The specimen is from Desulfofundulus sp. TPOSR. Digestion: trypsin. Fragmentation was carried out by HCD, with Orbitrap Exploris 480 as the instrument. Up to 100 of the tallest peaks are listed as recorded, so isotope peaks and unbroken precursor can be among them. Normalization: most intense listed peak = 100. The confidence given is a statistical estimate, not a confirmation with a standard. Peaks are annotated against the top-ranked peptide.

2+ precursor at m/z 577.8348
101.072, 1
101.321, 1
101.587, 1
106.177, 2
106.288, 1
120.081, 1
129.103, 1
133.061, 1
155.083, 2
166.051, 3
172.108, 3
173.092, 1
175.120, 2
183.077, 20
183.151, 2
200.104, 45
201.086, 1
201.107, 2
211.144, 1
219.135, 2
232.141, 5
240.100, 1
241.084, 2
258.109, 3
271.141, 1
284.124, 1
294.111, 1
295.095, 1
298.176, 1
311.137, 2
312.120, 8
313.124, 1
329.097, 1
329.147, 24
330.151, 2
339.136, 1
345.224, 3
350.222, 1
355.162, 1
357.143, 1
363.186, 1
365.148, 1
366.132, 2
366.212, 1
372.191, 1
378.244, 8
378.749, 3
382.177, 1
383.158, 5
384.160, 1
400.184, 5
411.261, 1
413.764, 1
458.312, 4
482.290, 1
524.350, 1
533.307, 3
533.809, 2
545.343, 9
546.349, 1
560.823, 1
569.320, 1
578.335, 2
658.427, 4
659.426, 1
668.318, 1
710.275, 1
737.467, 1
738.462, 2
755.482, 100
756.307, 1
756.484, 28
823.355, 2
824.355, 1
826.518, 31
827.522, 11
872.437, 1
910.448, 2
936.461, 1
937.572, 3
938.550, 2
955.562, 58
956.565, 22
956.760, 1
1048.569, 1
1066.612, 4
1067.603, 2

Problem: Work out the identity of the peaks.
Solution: {"101.07": "imm. Q", "172.11": "a2", "173.09": "int EA-CO", "175.12": "y1", "183.08": "b2-NH3", "183.15": "int PL-CO", "200.10": "b2", "201.09": "int EA", "201.11": "b2 13C", "211.14": "int PL", "232.14": "y2", "240.10": "int QE-H2O", "258.11": "int QE", "298.18": "int PLS", "311.14": "b3-H2O", "312.12": "b3-NH3", "313.12": "b3-NH3 13C", "329.15": "b3", "330.15": "b3 13C", "345.22": "y3", "372.19": "a4", "378.24": "y7++", "378.75": "y7++ 13C", "382.18": "b4-H2O", "383.16": "b4-NH3", "384.16": "b4-NH3 13C", "400.18": "b4", "411.26": "int PLSL", "413.76": "y8++", "458.31": "y4", "524.35": "int PLSLI", "533.31": "y10-H2O++", "533.81": "y10-H2O++ 13C", "545.34": "y5", "546.35": "y5 13C", "569.32": "parent-NH3++", "658.43": "y6", "659.43": "y6 13C", "737.47": "y7-H2O", "755.48": "y7", "756.48": "y7 13C", "826.52": "y8", "827.52": "y8 13C", "955.56": "y9", "956.57": "y9 13C"}

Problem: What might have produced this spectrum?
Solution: AQEAPLSLIGR
Reliability: 99%
Close rivals: -

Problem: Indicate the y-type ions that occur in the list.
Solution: y1, y2, y3, y4, y5, y6, y7, y8 and y9.

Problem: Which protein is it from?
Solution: NADH-FMN oxidoreductase RutF, flavin reductase (DIM6/NTAB) family (SAMN02745219_01641, A0A1M6G5Z1, Desulfofundulus thermosubterraneus), residues 68 to 78.

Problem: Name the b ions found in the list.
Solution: b2, b3 and b4.

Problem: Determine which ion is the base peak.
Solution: You are looking at y7 at m/z 755.482, which corresponds to the last 7 residues (PLSLIGR), charge 1+.